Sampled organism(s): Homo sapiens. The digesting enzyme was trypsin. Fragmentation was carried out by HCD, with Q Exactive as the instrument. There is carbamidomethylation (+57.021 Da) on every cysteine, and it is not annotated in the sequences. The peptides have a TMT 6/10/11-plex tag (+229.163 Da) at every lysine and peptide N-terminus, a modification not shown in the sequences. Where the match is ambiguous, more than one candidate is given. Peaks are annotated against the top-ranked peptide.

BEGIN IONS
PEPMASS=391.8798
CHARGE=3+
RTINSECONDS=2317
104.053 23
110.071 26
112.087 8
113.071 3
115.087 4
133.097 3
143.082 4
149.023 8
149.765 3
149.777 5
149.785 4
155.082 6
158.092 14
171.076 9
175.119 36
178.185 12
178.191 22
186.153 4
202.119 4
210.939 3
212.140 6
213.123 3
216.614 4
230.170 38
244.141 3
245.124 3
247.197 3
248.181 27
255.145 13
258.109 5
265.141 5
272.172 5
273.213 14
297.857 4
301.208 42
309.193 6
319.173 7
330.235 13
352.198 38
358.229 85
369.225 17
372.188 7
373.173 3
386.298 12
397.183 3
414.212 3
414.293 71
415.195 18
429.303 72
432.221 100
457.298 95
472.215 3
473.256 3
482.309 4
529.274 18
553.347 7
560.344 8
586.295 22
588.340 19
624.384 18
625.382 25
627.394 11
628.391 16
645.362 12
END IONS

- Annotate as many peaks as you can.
  175.119,y1 +R
319.173,y3 +GS
432.221,y4 +P(ox)
216.614,y4^2+
529.274,y5 +P
265.141,y5^2+
586.295,y6 +G
301.208,b1 +A
358.229,b2 +G
457.298,b3 +V
588.340,b4 +M
645.362,b5 +G
158.092,y1-17
244.141,y2-18
245.124,y2-17
414.212,y4-18
415.195,y4-17
273.213,a1
330.235,a2
429.303,a3
560.344,a4
143.082,internal P(ox)G-28
155.082,internal GP
171.076,internal P(ox)G
258.109,internal P(ox)GS
104.053,immonium M
112.087,immonium R-17
230.170,intact tag

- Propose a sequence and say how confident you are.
    AGVMGPP(ox)GSR | 0.90

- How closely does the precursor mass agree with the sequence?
  Using the theoretical m/z of 391.8798, one obtains an error of +0.1 ppm.